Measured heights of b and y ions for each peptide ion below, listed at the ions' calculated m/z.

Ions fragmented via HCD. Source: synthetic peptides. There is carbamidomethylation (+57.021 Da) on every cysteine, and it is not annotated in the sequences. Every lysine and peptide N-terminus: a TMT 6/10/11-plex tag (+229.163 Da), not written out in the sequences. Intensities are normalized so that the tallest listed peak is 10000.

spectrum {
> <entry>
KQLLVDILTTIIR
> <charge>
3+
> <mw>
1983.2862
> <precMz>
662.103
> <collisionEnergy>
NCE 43
1397.873 : 200 [y12]
1269.814 : 300 [y11]
1156.730 : 900 [y10]
1155.750 : 400 [b6]
1043.646 : 1000 [y9]
944.578 : 1400 [y8]
941.655 : 200 [b4]
829.551 : 2500 [y7]
828.571 : 400 [b3]
741.987 : 200 [b9²⁺]
716.466 : 1300 [y6]
715.487 : 300 [b2]
691.463 : 1100 [b8²⁺]
634.921 : 2800 [b7²⁺]
603.382 : 1200 [y5]
587.428 : 500 [b1]
578.379 : 10000 [b6²⁺]
520.865 : 900 [b5²⁺]
502.335 : 500 [y4]
471.331 : 3601 [b4²⁺]
414.789 : 4800 [b3²⁺]
401.287 : 1700 [y3]
358.247 : 3701 [b2²⁺]
294.218 : 900 [b1²⁺]
288.203 : 400 [y2]
175.119 : 3000 [y1]
}

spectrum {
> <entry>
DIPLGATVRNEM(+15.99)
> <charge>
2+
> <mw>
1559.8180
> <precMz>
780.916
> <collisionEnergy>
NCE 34
1216.635 : 200 [y11]
1103.551 : 600 [y10]
1006.499 : 100 [y9]
996.593 : 300 [b8]
897.524 : 700 [b7]
893.415 : 200 [y8]
796.477 : 800 [b6]
725.440 : 700 [b5]
698.393 : 800 [b11²⁺]
668.418 : 700 [b4]
633.872 : 400 [b10²⁺]
576.851 : 800 [b9²⁺]
555.334 : 600 [b3]
458.281 : 3899 [b2]
345.197 : 10000 [b1]
166.053 : 200 [y1]
}

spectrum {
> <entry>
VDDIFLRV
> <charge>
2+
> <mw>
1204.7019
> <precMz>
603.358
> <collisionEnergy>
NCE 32
932.529 : 1200 [b6]
877.478 : 1400 [y7]
819.445 : 3301 [b5]
762.451 : 2000 [y6]
672.377 : 2900 [b4]
647.424 : 7202 [y5]
559.292 : 10000 [b3]
544.819 : 4600 [b7²⁺]
534.340 : 400 [y4]
444.266 : 3000 [b2]
387.271 : 300 [y3]
329.239 : 1400 [b1]
274.187 : 400 [y2]
118.086 : 200 [y1]
}

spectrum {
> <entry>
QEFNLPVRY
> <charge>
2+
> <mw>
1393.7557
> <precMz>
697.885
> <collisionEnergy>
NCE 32
1057.588 : 1500 [b7]
1037.542 : 3601 [y8]
958.520 : 400 [b6]
908.499 : 3601 [y7]
861.467 : 10000 [b5]
761.430 : 1200 [y6]
748.383 : 9399 [b4]
647.388 : 1400 [y5]
634.340 : 2000 [b3]
607.348 : 7500 [b8²⁺]
534.303 : 3101 [y4]
487.271 : 4299 [b2]
437.251 : 200 [y3]
358.229 : 3301 [b1]
338.182 : 800 [y2]
182.081 : 400 [y1]
}

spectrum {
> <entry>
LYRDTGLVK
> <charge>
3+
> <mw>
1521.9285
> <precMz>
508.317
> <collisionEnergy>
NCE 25
1048.599 : 1100 [b7]
861.524 : 2300 [y6]
746.497 : 5098 [y5]
645.450 : 3501 [y4]
590.848 : 2300 [y8²⁺]
588.428 : 2400 [y3]
574.337 : 3201 [b8²⁺]
524.803 : 1801 [b7²⁺]
475.344 : 10000 [y2]
468.261 : 1100 [b6²⁺]
439.750 : 2200 [b5²⁺]
389.226 : 9702 [b4²⁺]
376.276 : 8501 [y1]
343.254 : 900 [b1]
331.713 : 2600 [b3²⁺]
}

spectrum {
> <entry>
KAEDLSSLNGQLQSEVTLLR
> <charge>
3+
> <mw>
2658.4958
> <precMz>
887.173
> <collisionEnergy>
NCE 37
1757.976 : 200 [y16]
1644.891 : 200 [y15]
1601.890 : 100 [b11]
1557.859 : 300 [y14]
1473.831 : 200 [b10]
1470.828 : 200 [y13]
1416.810 : 200 [b9]
1357.743 : 1300 [y12]
1302.767 : 300 [b8]
1243.700 : 1700 [y11]
1243.199 : 300 [b19²⁺]
1189.683 : 500 [b7]
1186.679 : 500 [y10]
1102.651 : 500 [b6]
1058.620 : 2400 [y9]
1015.619 : 500 [b5]
945.536 : 2700 [y8]
922.020 : 300 [b13²⁺]
902.535 : 1500 [b4]
857.991 : 600 [b12²⁺]
817.478 : 3201 [y7]
801.449 : 2200 [b11²⁺]
779.433 : 400 [y14²⁺]
737.419 : 2400 [b10²⁺]
730.446 : 900 [y6]
708.909 : 3000 [b9²⁺]
658.465 : 200 [b2]
651.887 : 1899 [b8²⁺]
601.403 : 1500 [y5]
595.345 : 6099 [b7²⁺]
587.428 : 600 [b1]
551.829 : 4199 [b6²⁺]
508.313 : 2000 [b5²⁺]
502.335 : 1300 [y4]
451.771 : 10000 [b4²⁺]
401.287 : 600 [y3]
394.258 : 1000 [b3²⁺]
329.736 : 300 [b2²⁺]
294.218 : 300 [b1²⁺]
288.203 : 600 [y2]
175.119 : 2100 [y1]
}

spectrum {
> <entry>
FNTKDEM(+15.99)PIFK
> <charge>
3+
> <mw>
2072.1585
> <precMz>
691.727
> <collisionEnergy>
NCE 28
1009.559 : 700 [y6]
880.516 : 500 [y5]
848.971 : 700 [y10²⁺]
791.949 : 300 [y9²⁺]
775.918 : 1100 [b9²⁺]
733.481 : 4800 [y4]
719.376 : 200 [b8²⁺]
670.850 : 6201 [b7²⁺]
636.428 : 300 [y3]
597.332 : 5498 [b6²⁺]
592.329 : 300 [b3]
532.811 : 10000 [b5²⁺]
523.344 : 3101 [y2]
491.282 : 500 [b2]
475.297 : 1000 [b4²⁺]
377.239 : 700 [b1]
376.276 : 1500 [y1]
367.244 : 500 [y4²⁺]
}

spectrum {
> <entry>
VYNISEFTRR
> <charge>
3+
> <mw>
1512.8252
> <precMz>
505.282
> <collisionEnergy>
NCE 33
935.504 : 1000 [b6]
795.411 : 1100 [y6]
719.429 : 2000 [b4]
708.379 : 800 [y5]
670.364 : 4399 [b9²⁺]
606.345 : 10000 [b3]
593.304 : 2100 [y9²⁺]
579.336 : 1899 [y4]
511.773 : 600 [y8²⁺]
492.302 : 2900 [b2]
454.751 : 500 [y7²⁺]
432.268 : 700 [y3]
398.209 : 1300 [y6²⁺]
354.693 : 700 [y5²⁺]
329.239 : 2100 [b1]
290.172 : 5200 [y4²⁺]
175.119 : 5400 [y1]
}

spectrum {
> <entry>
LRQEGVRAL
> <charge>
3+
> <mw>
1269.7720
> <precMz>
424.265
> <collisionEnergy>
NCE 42
912.546 : 700 [b6]
813.478 : 800 [b5]
772.431 : 1899 [y7]
644.373 : 2300 [y6]
515.330 : 8501 [y5]
499.355 : 3401 [b2]
464.770 : 2700 [y8²⁺]
458.309 : 1700 [y4]
456.777 : 3899 [b6²⁺]
407.243 : 10000 [b5²⁺]
378.732 : 5298 [b4²⁺]
359.240 : 3301 [y3]
343.254 : 9102 [b1]
314.211 : 1600 [b3²⁺]
250.181 : 5498 [b2²⁺]
203.139 : 2200 [y2]
132.102 : 5498 [y1]
}

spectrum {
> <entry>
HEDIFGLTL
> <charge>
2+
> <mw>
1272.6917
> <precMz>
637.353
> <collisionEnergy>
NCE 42
928.473 : 2100 [b6]
871.451 : 1000 [b5]
724.383 : 2700 [b4]
611.299 : 10000 [b3]
496.272 : 1000 [b2]
464.740 : 400 [b6²⁺]
436.229 : 100 [b5²⁺]
367.229 : 1400 [b1]
362.695 : 600 [b4²⁺]
233.150 : 2000 [y2]
132.102 : 700 [y1]
}

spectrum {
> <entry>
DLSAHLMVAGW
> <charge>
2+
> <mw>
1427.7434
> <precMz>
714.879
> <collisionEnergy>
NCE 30
997.534 : 400 [b7]
866.493 : 700 [b6]
753.409 : 1000 [b5]
616.350 : 1000 [b4]
612.834 : 2000 [b10²⁺]
584.323 : 3799 [b9²⁺]
563.265 : 200 [y5]
548.805 : 6099 [b8²⁺]
499.271 : 8599 [b7²⁺]
433.750 : 10000 [b6²⁺]
432.224 : 300 [y4]
377.208 : 5298 [b5²⁺]
345.197 : 300 [b1]
333.156 : 400 [y3]
262.119 : 600 [y2]
205.097 : 400 [y1]
}